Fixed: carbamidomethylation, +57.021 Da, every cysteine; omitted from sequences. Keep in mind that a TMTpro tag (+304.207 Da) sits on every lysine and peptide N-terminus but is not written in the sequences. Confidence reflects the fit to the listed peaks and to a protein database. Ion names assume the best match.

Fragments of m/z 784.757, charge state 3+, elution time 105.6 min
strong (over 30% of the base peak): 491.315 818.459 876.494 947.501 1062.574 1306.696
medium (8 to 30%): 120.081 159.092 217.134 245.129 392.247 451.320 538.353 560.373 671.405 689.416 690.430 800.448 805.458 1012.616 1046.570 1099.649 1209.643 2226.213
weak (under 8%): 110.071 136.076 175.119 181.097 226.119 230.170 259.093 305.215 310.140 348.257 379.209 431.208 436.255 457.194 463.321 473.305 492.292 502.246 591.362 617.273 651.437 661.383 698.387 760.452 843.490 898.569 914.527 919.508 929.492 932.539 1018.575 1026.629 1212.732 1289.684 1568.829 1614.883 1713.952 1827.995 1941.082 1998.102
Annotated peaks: [(175.119, "y1 +R"), (379.209, "y3 +GF"), (492.292, "y4 +L"), (591.362, "y5 +V"), (690.430, "y6 +V"), (805.458, "y7 +D"), (876.494, "y8 +A"), (1062.574, "y9 +W"), (1209.643, "y10 +F"), (1306.696, "y11 +P"), (392.247, "b1 +S"), (491.315, "b2 +V"), (689.416, "b4 +PT"), (818.459, "b5 +E"), (947.501, "b6 +E"), (1046.570, "b7 +V"), (473.305, "b2-18"), (671.405, "b4-18"), (800.448, "b5-18"), (929.492, "b6-18"), (463.321, "a2"), (560.373, "a3"), (919.508, "a6"), (1018.575, "a7"), (217.134, "int(PF-28)"), (245.129, "int(PF)"), (259.093, "int(EE)"), (431.208, "int(PFW)"), (457.194, "int(PTEE)"), (502.246, "int(PFWA)"), (617.273, "int(PFWAD)"), (120.081, "Imm-F"), (159.092, "Imm-W"), (305.215, "tag ion")]
Candidate: SVPTEEVPFWADVVLGFR
P(correct): 99%
Formula: C105[13C]7H167N23[15N]2O30
Backbone bonds with an ion: 15 of 17
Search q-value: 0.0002
Likely also present: ALAPQLAGLLSPGSVLLLSAR (3+), giving b6 898.569, y10 1012.616, b8 1026.629, y11 1099.649, y12 1212.732

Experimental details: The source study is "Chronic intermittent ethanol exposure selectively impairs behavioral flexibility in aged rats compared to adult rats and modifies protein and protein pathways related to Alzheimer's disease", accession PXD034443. The sample was prepared from Rattus norvegicus. Sample conditions: material: hippocampus; time: aged (70 weeks old at start); tmt mix: ethanol gavage and water gavage rats; fraction: 7. Proteolytic enzyme: trypsin. The data come from Q Exactive HF.